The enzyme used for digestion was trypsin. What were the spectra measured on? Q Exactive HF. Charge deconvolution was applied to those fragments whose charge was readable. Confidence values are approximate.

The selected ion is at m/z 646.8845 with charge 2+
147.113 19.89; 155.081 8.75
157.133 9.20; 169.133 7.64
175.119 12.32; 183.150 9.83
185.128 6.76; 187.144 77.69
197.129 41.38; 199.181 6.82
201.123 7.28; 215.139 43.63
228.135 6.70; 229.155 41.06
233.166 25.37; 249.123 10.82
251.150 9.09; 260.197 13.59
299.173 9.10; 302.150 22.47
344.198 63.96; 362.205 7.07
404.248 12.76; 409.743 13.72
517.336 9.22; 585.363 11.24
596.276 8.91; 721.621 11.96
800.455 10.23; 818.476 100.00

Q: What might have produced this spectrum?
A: LTFIPGFIGSLK - high, 99%

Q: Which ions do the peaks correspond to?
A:
- 147.113: y1
- 155.081: int PG
- 187.144: a2
- 197.129: b2-18
- 201.123: int SL
- 215.139: b2
- 249.123: int TF
- 260.197: y2
- 302.150: int PGF
- 344.198: b3-18
- 362.205: b3
- 404.248: y4
- 409.743: y8(2+)
- 517.336: y5
- 818.476: y8

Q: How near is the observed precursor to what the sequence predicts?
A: m/z (calc) = 646.8843; error = +0.3 ppm.